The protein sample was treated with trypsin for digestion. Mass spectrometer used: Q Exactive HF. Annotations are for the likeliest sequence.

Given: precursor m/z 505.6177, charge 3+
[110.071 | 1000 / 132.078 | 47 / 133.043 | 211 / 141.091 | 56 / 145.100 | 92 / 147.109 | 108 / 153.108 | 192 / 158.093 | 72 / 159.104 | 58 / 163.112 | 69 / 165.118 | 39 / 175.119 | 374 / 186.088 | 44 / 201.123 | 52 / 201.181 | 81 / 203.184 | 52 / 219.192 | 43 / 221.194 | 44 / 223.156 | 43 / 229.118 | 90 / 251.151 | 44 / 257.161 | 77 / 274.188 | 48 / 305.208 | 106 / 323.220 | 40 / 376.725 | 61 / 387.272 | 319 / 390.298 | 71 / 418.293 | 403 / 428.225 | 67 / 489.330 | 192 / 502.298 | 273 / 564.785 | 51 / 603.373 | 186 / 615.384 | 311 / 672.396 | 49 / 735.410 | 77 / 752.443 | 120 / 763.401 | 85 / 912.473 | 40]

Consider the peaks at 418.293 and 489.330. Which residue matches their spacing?
Difference 71.037, in line with alanine (A) (residue mass 71.037).

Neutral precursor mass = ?
Result 1513.831 Da; calc: (m/z − 1.00728) × 3.

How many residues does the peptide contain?
Residue count: 10.

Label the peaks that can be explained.
110.071: immonium H, 133.043: immonium C(cam), 158.093: y(1)-NH3, 175.119: y(1), 186.088: internal AN, 201.123: internal LD-CO, 223.156: internal HL-CO, 229.118: internal LD, 251.151: internal HL, 257.161: y(2)-NH3, 274.188: y(2), 376.725: y(6)²⁺, 387.272: y(3), 390.298: a(1), 418.293: b(1), 489.330: b(2), 502.298: y(4), 564.785: b(7)²⁺, 603.373: b(3), 615.384: y(5), 735.410: y(6)-NH3, 752.443: y(6), 763.401: b(4), 912.473: y(7)

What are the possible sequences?
(itraq8)-LANC(cam)HLDLVR
Assignment confidence: firm, 99%
Not ruled out: n/a